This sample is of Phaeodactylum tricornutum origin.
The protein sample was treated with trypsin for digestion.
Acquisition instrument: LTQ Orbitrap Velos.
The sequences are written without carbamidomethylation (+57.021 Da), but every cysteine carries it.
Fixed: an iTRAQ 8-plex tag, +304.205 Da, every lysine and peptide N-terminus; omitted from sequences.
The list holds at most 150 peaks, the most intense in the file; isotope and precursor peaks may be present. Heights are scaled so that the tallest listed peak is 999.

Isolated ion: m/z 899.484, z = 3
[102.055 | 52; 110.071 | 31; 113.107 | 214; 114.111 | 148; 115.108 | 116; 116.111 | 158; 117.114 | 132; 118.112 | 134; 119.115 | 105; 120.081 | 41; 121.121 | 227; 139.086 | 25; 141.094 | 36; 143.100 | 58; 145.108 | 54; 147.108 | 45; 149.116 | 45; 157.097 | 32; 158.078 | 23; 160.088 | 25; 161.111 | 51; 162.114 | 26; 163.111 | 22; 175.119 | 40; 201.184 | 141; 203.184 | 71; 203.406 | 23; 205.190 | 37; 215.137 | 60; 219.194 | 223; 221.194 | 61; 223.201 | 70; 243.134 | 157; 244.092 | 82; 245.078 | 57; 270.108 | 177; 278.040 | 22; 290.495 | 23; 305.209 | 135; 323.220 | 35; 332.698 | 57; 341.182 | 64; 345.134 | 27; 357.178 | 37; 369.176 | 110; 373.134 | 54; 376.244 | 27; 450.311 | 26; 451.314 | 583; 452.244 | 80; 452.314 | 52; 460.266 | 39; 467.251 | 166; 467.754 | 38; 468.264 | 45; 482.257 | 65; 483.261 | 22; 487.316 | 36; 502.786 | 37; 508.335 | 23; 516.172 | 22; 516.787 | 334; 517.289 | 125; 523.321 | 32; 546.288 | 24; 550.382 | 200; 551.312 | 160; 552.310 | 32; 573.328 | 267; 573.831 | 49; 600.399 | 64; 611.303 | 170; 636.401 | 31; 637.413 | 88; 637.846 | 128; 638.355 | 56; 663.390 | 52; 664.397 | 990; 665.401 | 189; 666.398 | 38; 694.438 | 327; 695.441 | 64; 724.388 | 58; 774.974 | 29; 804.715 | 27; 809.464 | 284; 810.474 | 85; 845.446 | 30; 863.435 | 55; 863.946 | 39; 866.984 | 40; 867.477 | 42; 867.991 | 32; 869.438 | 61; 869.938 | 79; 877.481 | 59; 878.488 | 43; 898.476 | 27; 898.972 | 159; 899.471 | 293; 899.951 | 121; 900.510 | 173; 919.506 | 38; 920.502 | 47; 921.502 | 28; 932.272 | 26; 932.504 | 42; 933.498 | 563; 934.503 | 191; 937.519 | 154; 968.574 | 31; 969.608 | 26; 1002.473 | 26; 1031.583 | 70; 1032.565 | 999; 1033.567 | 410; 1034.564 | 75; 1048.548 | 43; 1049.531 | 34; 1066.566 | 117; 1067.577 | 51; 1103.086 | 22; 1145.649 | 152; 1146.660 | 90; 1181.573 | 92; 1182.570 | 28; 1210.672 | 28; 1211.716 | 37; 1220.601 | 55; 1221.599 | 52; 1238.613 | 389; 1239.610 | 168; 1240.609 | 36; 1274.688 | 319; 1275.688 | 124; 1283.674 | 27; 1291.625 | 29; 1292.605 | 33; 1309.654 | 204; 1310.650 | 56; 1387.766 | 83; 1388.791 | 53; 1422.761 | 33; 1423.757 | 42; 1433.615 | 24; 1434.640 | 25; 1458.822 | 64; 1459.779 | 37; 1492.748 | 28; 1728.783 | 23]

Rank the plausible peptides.
M[+15.9949]VLPGDVIELAGDEQDGSVK
ID confidence: 99%

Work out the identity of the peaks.
Imm-E = 102.055; reporter ion = 113.107; reporter ion = 114.111; reporter ion = 115.108; reporter ion = 116.111; reporter ion = 117.114; reporter ion = 118.112; reporter ion = 119.115; reporter ion = 121.121; IE-CO internal = 215.137; IE internal = 243.134; QD internal = 244.092; DE internal = 245.078; PGD internal = 270.108; whole tag = 305.209; LAGD internal = 357.178; PGDV internal = 369.176; DEQ internal = 373.134; y1 = 451.314; b1 = 452.244; y1+i = 452.314; y6-H2O²⁺ = 460.266; PGDVI internal = 482.257; PGDVI internal+i = 483.261; b2-CH4SO = 487.316; a2 = 523.321; y2 = 550.382; b2 = 551.312; b2+i = 552.310; b3-CH4SO = 600.399; y9-NH3²⁺ = 611.303; a3 = 636.401; y3 = 637.413; b3 = 664.397; b3+i = 665.401; y4 = 694.438; y4+i = 695.441; y5 = 809.464; y5+i = 810.474; precursor³⁺ = 899.471; y6-H2O = 919.506; y6-NH3 = 920.502; y6-NH3+i = 921.502; b6 = 933.498; b6+i = 934.503; y6 = 937.519; b7 = 1032.565; b7+i = 1033.567; b7+2i = 1034.564; y7-H2O = 1048.548; y7-NH3 = 1049.531; y7 = 1066.566; y7+i = 1067.577; b8 = 1145.649; b8+i = 1146.660; y8 = 1181.573; y8+i = 1182.570; y9-H2O = 1220.601; y9-H2O+i = 1221.599; y9 = 1238.613; y9+i = 1239.610; y9+2i = 1240.609; b9 = 1274.688; b9+i = 1275.688; y10-H2O = 1291.625; y10-NH3 = 1292.605; y10 = 1309.654; y10+i = 1310.650; b10 = 1387.766; b11 = 1458.822

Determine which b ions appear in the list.
b1, b2, b3, b6, b7, b8, b9, b10 and b11.

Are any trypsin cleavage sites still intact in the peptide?
No, none.